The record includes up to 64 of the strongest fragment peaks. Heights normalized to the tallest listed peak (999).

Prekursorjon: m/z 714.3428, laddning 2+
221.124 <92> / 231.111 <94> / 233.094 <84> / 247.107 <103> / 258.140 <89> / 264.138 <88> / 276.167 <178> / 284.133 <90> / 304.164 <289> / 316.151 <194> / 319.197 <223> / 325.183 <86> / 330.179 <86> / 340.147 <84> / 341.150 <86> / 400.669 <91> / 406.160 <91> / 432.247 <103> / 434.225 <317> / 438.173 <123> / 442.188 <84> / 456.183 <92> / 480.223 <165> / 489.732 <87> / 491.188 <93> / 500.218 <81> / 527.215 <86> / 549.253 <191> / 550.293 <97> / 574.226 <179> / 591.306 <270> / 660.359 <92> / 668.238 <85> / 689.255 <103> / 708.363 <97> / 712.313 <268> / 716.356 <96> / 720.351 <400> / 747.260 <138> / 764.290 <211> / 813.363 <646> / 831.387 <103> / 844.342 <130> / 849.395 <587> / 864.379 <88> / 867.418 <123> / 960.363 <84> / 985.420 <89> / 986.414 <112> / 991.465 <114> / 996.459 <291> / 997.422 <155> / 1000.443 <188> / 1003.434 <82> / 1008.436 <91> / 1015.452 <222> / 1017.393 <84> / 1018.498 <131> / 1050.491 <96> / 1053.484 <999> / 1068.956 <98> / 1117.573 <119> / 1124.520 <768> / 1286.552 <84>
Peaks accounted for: y2 +TR at 276.17, y5 +SVE at 591.31, y6 +E at 720.35, y7 +E at 849.40, y8 +F at 996.46, y9 +G at 1053.48, y10 +A at 1124.52, b3 +FGV at 304.16, y7-H2O at 831.39, y8-H2O^2 at 489.73, internal ESV at 316.15, internal FEE at 406.16
Top candidate: FGVAGFEESVETR
Est. probability: 0.99
PTMs: none; Molecular formula: C63H94N16O22; Mass error: -1.3 ppm; Matched intensity: 39%; Peptide ends: one end was not made by the enzyme; Stretches of unproven order: F1-V3, S9-E11, T12-R13

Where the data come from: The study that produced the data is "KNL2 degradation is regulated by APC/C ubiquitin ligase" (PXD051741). This sample is of Arabidopsis thaliana origin. Recorded for this sample: extract: IgG bead affinity purification, in-gel tryptic digest. The proteins were cleaved with trypsin. Spectra from maXis.